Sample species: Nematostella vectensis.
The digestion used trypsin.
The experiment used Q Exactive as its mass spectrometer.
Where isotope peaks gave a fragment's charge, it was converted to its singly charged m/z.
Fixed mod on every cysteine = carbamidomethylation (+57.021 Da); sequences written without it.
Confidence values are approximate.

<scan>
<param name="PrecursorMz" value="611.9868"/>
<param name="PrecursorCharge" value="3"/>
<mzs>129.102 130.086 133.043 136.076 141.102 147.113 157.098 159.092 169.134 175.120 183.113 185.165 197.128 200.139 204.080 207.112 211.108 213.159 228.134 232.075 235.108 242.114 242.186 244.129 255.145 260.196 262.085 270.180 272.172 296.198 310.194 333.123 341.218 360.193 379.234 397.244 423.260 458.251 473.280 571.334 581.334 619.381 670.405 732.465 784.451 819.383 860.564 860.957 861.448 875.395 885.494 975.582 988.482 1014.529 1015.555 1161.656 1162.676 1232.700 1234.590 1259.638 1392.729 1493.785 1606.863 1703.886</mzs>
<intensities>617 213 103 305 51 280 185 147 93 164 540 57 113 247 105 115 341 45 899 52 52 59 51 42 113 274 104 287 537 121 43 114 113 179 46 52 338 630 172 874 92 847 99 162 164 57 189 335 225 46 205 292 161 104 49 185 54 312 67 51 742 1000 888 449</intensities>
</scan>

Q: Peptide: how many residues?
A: The peptide is 17 residues long.

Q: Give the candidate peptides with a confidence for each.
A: GVLASFSGTETNVIWPR (99%)

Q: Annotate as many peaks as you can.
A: y4 = 571.334, y3 = 458.251, a2 = 129.102, y2 = 272.172, b3 = 270.180, y7 = 885.494, b2 = 157.098, y1 = 175.120, y6 = 784.451, W immonium = 159.092, y2-NH3 = 255.145, b4 = 341.218, y8 = 1014.529, y5 = 670.405, y11 = 1259.638, a3 = 242.186

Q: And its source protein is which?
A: GTP:AMP phosphotransferase, mitochondrial (NEMVEDRAFT_v1g184404, A7S170), residues 178 to 194.

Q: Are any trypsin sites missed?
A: None present.

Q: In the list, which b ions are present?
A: b2, b3 and b4.

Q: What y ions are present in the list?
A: y1, y2, y3, y4, y5, y6, y7, y8 and y11.